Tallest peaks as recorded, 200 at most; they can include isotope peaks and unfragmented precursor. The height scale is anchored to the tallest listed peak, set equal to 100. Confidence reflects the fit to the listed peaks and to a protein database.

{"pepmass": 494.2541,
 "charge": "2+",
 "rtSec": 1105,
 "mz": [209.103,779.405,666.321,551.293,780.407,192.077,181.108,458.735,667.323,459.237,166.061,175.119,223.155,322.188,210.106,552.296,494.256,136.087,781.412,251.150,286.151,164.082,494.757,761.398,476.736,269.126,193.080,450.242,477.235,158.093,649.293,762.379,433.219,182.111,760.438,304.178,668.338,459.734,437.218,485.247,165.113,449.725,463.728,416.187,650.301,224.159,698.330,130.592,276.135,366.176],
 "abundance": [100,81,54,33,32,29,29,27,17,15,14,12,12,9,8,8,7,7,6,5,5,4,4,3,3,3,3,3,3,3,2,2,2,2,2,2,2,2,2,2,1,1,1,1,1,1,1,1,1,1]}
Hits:
1. AHIDTFQR [almost certain]
Modified residues: none | Chemical formula: C43H66N14O13 | Monoisotopic mass: 986.4934 Da | Cleavages seen: 6 of 7 | Source protein: Bifunctional uridylyltransferase/uridylyl-removing enzyme (glnD, Q8X8Y6) | Protein positions: 38-45 | Protein's organism: Escherichia coli | Neutral mass: 986.494 Da | Stretches of unproven order: F6-Q7
Fragment assignments:
175.119 → y1
450.242 → y3
551.293 → y4
666.321 → y5
779.405 → y6
458.735 → y7++
209.103 → b2
322.188 → b3
437.218 → b4
158.093 → y1-NH3
286.151 → y2-NH3
433.219 → y3-NH3
649.293 → y5-NH3
761.398 → y6-H2O
762.379 → y6-NH3
449.725 → y7-H2O++
304.178 → b3-H2O
181.108 → a2
485.247 → parent-H2O++
494.256 → parent++
223.155 → internal HI-CO
251.150 → internal HI
276.135 → internal FQ
366.176 → internal HID
477.235 → internal IDTF
182.111 → a2 M+1
210.106 → b2 M+1
224.159 → internal HI-CO M+1
459.237 → y7++ M+1
494.757 → parent++ M+1
552.296 → y4 M+1
650.301 → y5-NH3 M+1
667.323 → y5 M+1
780.407 → y6 M+1
781.412 → y6 M+2

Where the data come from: The study covers Escherichia coli and Saccharomyces cerevisiae. Recorded for this sample: material: recombinant Trx-Pol32 RBM (aa 248-264) fusion protein expressed in E. coli; treatment: in vitro kinase reaction with TAP-tagged Cka2. Digestion protease: trypsin. Recorded with HCD fragmentation (instrument: Orbitrap Exploris 480).